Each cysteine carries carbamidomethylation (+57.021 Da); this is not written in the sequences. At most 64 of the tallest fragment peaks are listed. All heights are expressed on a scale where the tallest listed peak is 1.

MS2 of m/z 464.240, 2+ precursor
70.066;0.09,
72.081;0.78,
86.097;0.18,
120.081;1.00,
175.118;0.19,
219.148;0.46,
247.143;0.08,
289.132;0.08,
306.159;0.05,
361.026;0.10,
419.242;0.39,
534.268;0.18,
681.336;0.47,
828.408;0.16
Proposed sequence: VFFDLMR
Confidence: 0.99
Other contenders: none in contention
Mods: none
Elemental formula: C44H66N10O10S
Order not shown by the fragments: none
Matched peaks:
imm. F: 120.08
imm. V: 72.08
y5+: 681.34
a2+: 219.15
y3+: 419.24
y1+: 175.12
y4+: 534.27
imm. L/I: 86.10
y6+: 828.41
b2+: 247.14
y2-NH3+: 289.13
y2+: 306.16

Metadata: Derived from Bos taurus. Recorded for this sample: strain: TBL20 (BL20 infected with Theileria annulata Hissar); material: extracellular vesicles from culture supernatant; treatment: Theileria annulata infection; time: 12 hours conditioning; medium: RPMI with 20% EV-depleted fetal calf serum; extract: ultracentrifugation EV pellet, tryptic digest. Proteins were cut into peptides with trypsin. MS/MS acquired on Q Exactive.